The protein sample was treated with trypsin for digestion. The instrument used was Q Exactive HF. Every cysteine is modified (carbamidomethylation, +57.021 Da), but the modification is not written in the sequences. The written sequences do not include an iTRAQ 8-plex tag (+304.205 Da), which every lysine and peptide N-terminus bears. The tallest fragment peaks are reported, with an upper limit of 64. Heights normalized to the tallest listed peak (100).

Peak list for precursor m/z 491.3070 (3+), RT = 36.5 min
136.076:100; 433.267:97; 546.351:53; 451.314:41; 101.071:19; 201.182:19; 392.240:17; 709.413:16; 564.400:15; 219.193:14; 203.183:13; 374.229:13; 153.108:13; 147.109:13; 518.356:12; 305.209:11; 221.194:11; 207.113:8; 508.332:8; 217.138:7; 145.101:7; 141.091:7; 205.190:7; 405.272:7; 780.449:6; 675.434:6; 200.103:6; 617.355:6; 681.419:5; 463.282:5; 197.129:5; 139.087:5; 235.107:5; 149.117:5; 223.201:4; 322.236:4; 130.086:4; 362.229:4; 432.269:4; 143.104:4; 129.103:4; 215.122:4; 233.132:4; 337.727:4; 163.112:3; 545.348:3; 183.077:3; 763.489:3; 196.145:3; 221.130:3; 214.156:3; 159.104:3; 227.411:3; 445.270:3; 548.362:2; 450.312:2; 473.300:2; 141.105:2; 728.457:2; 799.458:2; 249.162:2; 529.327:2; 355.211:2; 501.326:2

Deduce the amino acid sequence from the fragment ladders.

For the precursor at m/z 491.3070 in charge state 3+, the neutral mass is 1470.899 Da.

y-ion series, C-terminus onward, starting at 19.018 (water plus a proton):
y1 451.314: +432.296 = K(+304.21)
y2 564.400: +113.086 = L/I
y4 763.489: +199.089 = possibly A + Q
From the final y ion to the full peptide (MH+): 708.42 = an unread stretch

b ladder as read from the N-terminus, with a proton (1.007) as the base:
b1 433.267: +432.260 = Q with the terminal +304.21
b2 546.351: +113.084 = L/I
b3 709.413: +163.062 = Y
b4 780.449: +71.036 = A
Taking water and the last b ion from MH+ leaves 673.45 = an unread stretch

b 780.449 plus y 564.400 differs from the neutral mass plus two protons by 128.06 = Q

The peptide that matches is QIYAQLK, with a calculated mass of 1470.902 Da. The steps do not tell L from I, so the letters chosen there are not shown by the ladders.

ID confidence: 99%
Fragment annotation: 451.314 -> y1; 564.400 -> y2; 763.489 -> y4; 433.267 -> b1; 546.351 -> b2; 709.413 -> b3; 780.449 -> b4; 675.434 -> y3-NH3; 529.327 -> b2-NH3; 405.272 -> a1; 518.356 -> a2; 681.419 -> a3; 200.103 -> internal AQ; 207.113 -> internal YA-CO; 235.107 -> internal YA; 101.071 -> immonium Q; 136.076 -> immonium Y; 305.209 -> whole tag